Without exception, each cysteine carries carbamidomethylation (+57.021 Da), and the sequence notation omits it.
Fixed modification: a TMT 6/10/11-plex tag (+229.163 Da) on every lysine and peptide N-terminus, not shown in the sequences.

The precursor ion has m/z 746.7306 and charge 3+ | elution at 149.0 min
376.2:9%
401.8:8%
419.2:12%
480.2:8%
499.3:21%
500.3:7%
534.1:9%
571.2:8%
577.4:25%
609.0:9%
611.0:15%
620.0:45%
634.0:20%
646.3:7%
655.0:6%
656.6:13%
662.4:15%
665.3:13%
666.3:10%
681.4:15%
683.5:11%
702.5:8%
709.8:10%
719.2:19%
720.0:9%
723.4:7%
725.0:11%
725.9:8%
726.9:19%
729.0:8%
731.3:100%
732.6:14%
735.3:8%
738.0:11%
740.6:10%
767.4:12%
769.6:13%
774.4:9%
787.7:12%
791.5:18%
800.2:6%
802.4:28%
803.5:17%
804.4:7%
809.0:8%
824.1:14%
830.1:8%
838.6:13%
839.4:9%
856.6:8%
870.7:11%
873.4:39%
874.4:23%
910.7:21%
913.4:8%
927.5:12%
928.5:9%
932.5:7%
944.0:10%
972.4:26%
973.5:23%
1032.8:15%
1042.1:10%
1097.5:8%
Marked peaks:
419.2,y3
665.3,y5
802.4,y6
401.8,y6^2
873.4,y7
972.4,y8
656.6,y11^2
870.7,y14^2
499.3,b3
646.3,b4
774.4,b5
927.5,b6
577.4,b8^2
634.0,b9^2
683.5,b10^2
719.2,b11^2
910.7,b14^2
1032.8,b16^2
500.3,b3 13C
803.5,y6 13C
874.4,y7 13C
Best candidate: GIVFQH[Oxidation]PEIVAHMDLMR
Confidence in the match: leaning, 75%
Lower-ranked matches: GIVFQHP[Oxidation]EIVAHMDLMR, doubtful, 10%
The doubt is over which residue is modified.
Protein match: Laminin subunit alpha-2 (LAMA2, P24043)
Residues: 1209-1225
Protein's organism: Homo sapiens

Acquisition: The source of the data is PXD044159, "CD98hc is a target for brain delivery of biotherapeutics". This sample is of Homo sapiens origin. Proteolytic enzyme: trypsin. Fragment spectra were generated by CID and measured on Orbitrap Fusion. The fragment scans are low resolution (about ±0.5 m/z).